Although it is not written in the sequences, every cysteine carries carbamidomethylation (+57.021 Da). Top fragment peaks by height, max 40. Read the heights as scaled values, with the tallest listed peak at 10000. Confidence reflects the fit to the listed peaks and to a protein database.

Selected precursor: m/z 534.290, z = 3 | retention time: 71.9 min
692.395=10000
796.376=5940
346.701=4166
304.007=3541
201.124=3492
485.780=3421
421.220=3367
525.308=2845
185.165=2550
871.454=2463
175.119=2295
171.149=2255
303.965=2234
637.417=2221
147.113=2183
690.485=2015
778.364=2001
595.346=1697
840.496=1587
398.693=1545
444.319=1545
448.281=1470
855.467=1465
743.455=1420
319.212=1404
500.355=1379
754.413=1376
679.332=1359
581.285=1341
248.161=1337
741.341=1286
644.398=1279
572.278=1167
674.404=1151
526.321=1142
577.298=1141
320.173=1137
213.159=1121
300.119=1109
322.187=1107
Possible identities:
- VCAHITNIPFSITK (0.99)
Mods: only the fixed ones
Formula: C72H117N19O20S
Calculated monoisotopic mass: 1599.8443 Da
Cleavages seen: 7 of 13
Measured neutral mass: 1599.848 Da
Annotated peaks: y6 (692.395) | b7 (796.376) | y6 2+ (346.701) | y1 (147.113) | b7-H2O (778.364) | y5 (595.346) | b7 2+ (398.693) | y4 (448.281) | b5 (581.285) | y2 (248.161) | b10 2+ (577.298) | int(AHI) (322.187)

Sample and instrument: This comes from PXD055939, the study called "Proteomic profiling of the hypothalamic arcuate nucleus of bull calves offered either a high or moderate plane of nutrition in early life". Source organism: Bos taurus. Sample conditions: material: hypothalamic arcuate nucleus. Protease used: trypsin. Instrument used: Q Exactive HF. Fragmentation used: HCD.